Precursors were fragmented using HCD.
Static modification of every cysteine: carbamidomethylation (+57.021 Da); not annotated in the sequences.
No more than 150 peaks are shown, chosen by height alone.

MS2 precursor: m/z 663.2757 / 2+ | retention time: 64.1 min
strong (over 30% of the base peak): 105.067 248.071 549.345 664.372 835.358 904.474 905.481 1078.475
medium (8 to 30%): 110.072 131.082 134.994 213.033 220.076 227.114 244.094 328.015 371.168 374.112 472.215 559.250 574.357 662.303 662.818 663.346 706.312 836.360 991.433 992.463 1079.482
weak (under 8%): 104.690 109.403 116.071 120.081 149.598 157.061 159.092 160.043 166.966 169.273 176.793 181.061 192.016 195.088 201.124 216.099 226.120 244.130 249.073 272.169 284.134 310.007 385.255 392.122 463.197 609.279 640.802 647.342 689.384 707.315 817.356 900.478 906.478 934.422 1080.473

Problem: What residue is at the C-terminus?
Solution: Residue: alanine (A).

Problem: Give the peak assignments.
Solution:
227.114: y2 +HA
284.134: y3 +G
371.168: y4 +S
472.215: y5 +T
559.250: y6 +S
706.312: y7 +F
835.358: y8 +E
934.422: y9 +V
991.433: y10 +G
1078.475: y11 +S
248.071: b2 +SC
392.122: b4 +SG
817.356: y8-H2O
374.112: b4-H2O
220.076: a2
195.088: internal GH
226.120: internal SGV-H2O
244.130: internal SGV
110.072: imm. H
120.081: imm. F
249.073: b2+i
707.315: y7+i
836.360: y8+i
1079.482: y11+i

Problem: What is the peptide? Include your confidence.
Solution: SCSGVEFSTSGHA
Estimated confidence: 99%
Other possibilities: none

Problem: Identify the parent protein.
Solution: Non-selective voltage-gated ion channel VDAC3 (VDAC3, Q9Y277), residues 35 to 47.

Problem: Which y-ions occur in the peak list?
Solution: y2, y3, y4, y5, y6, y7, y8, y9, y10 and y11.

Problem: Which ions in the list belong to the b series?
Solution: b2 and b4.